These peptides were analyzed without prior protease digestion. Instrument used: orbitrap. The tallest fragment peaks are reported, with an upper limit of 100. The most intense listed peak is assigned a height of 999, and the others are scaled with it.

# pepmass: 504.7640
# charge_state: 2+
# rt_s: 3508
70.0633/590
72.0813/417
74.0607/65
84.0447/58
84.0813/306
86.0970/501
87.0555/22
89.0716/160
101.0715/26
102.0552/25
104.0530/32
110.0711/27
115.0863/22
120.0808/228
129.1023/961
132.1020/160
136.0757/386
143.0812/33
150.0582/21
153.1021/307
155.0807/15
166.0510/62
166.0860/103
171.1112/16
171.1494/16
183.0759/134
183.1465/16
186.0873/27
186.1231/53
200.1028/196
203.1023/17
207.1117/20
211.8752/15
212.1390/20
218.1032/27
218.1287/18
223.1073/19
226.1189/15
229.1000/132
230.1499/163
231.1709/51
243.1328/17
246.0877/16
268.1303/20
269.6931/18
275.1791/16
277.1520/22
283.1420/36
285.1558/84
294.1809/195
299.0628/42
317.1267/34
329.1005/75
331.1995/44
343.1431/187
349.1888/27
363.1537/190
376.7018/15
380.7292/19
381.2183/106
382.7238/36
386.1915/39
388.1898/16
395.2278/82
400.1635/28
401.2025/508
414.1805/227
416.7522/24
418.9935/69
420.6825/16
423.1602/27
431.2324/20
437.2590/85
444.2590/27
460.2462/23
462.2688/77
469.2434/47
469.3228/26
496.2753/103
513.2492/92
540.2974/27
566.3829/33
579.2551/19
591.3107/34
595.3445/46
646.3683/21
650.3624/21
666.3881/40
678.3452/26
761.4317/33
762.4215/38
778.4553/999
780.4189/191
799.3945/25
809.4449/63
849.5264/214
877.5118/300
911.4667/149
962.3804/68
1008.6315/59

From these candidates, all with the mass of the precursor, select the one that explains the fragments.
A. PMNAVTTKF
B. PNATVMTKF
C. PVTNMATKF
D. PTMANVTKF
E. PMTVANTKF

A, PMNAVTTKF. A count of matched b and y ions gives 12 for A, 5 for B, 4 for C, 4 for D and 6 for E.

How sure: 99%
Peak assignments: {"70.0633": "P immonium", "72.0813": "V immonium", "84.0813": "K-NH3 immonium", "120.0808": "F immonium", "414.1805": "b4", "294.1809": "y2", "780.4189": "y7", "343.1431": "b3", "911.4667": "y8", "229.1000": "b2", "496.2753": "y4", "166.0860": "y1", "513.2492": "b5", "285.1558": "internal NAV", "395.2278": "y3", "74.0607": "T immonium", "595.3445": "y5", "331.1995": "internal TTK", "666.3881": "y6", "762.4215": "y7-H2O", "317.1267": "internal MNA", "104.0530": "M immonium", "87.0555": "N immonium", "277.1520": "y2-NH3"}